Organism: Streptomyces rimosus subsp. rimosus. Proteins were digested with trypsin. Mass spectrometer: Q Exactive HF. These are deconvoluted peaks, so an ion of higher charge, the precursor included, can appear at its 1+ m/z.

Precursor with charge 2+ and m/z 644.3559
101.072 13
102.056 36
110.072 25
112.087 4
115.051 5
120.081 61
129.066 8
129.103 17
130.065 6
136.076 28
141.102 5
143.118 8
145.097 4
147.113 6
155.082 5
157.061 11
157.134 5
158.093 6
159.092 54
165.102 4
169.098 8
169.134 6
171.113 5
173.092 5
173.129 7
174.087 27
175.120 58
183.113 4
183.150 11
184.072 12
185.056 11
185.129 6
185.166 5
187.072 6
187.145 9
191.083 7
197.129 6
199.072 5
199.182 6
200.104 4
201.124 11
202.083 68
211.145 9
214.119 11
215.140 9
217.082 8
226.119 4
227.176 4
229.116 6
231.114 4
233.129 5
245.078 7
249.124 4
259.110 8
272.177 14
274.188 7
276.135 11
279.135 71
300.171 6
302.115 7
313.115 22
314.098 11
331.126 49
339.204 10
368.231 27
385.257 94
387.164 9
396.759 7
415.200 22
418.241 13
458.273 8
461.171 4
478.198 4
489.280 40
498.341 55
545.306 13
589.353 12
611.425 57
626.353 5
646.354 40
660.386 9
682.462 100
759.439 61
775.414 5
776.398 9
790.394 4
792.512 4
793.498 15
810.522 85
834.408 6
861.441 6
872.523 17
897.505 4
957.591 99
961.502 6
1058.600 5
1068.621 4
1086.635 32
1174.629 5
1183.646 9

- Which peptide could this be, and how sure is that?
  NSEFQALLPIR [99%]

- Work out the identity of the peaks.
  175.12 y1, 385.26 y3, 498.34 y4, 611.43 y5, 682.46 y6, 810.52 y7, 957.59 y8, 1086.64 y9, 202.08 b2, 331.13 b3, 478.20 b4, 158.09 y1-NH3, 368.23 y3-NH3, 793.50 y7-NH3, 1068.62 y9-H2O, 184.07 b2-H2O, 185.06 b2-NH3, 313.12 b3-H2O, 314.10 b3-NH3, 461.17 b4-NH3, 174.09 a2, 157.13 AL-CO internal, 183.15 LP-CO internal, 185.13 AL internal, 199.07 SE-H2O internal, 199.18 LL-CO internal, 200.10 QA internal, 211.15 LP internal, 217.08 SE internal, 227.18 LL internal, 276.14 FQ internal, 101.07 imm(Q), 102.06 imm(E), 112.09 imm(R-NH3), 120.08 imm(F)

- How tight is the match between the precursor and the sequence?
  Theoretical m/z 644.3564; mass error -0.8 ppm.

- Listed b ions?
  b2, b3 and b4.